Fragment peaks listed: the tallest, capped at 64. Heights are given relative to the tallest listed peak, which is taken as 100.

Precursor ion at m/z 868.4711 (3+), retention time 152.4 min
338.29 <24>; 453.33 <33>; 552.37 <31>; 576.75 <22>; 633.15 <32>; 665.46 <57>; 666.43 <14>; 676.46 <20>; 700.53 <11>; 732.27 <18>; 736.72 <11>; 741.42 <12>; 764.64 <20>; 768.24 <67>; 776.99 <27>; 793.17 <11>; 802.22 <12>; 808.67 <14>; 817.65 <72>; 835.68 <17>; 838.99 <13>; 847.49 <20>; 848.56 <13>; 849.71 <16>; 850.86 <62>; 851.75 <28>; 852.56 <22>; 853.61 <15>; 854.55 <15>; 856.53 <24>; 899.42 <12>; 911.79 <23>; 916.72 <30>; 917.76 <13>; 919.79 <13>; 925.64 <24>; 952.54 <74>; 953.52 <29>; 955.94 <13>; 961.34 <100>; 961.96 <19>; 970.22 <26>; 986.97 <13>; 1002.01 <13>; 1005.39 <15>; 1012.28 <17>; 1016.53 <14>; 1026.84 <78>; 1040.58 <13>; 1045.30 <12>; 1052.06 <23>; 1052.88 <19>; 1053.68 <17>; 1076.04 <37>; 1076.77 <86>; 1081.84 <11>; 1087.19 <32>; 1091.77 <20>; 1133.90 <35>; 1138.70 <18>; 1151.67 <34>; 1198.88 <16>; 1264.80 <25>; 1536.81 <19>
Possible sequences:
- (+26)-KQLVDEIAEVLSNSVSTVIVDYR, 45%
Neutral mass: 2602.391 Da
Peaks accounted for:
338.29 <24> <y2>; 453.33 <33> <y3>; 552.37 <31> <y4>; 576.75 <22> <?>; 633.15 <32> <b11++>; 665.46 <57> <y5>; 666.43 <14> <y5 isotope>; 676.46 <20> <b12++>; 700.53 <11> <?>; 732.27 <18> <?>; 736.72 <11> <?>; 741.42 <12> <?>; 764.64 <20> <y6>; 768.24 <67> <?>; 776.99 <27> <?>; 793.17 <11> <?>; 802.22 <12> <?>; 808.67 <14> <?>; 817.65 <72> <b15-H2O++>; 835.68 <17> <?>; 838.99 <13> <?>; 847.49 <20> <?>; 848.56 <13> <?>; 849.71 <16> <?>; 850.86 <62> <?>; 851.75 <28> <?>; 852.56 <22> <?>; 853.61 <15> <?>; 854.55 <15> <?>; 856.53 <24> <?>; 899.42 <12> <?>; 911.79 <23> <b17-H2O++>; 916.72 <30> <?>; 917.76 <13> <?>; 919.79 <13> <?>; 925.64 <24> <?>; 952.54 <74> <y8>; 953.52 <29> <y8 isotope>; 955.94 <13> <?>; 961.34 <100> <b18-H2O++>; 961.96 <19> <?>; 970.22 <26> <b18++>; 986.97 <13> <?>; 1002.01 <13> <?>; 1005.39 <15> <?>; 1012.28 <17> <?>; 1016.53 <14> <?>; 1026.84 <78> <b19++>; 1040.58 <13> <?>; 1045.30 <12> <?>; 1052.06 <23> <?>; 1052.88 <19> <?>; 1053.68 <17> <?>; 1076.04 <37> <b20++>; 1076.77 <86> <?>; 1081.84 <11> <?>; 1087.19 <32> <?>; 1091.77 <20> <?>; 1133.90 <35> <b21++>; 1138.70 <18> <y10>; 1151.67 <34> <b10>; 1198.88 <16> <?>; 1264.80 <25> <b11>; 1536.81 <19> <?>

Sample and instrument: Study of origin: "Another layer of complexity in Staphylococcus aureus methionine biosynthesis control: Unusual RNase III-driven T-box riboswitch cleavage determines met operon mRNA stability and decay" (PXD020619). Material from Staphylococcus aureus subsp. aureus str. Newman was analysed. The digest was prepared with trypsin. Fragmentation = CID. Fragments were measured at unit resolution, so match them within 0.5 m/z.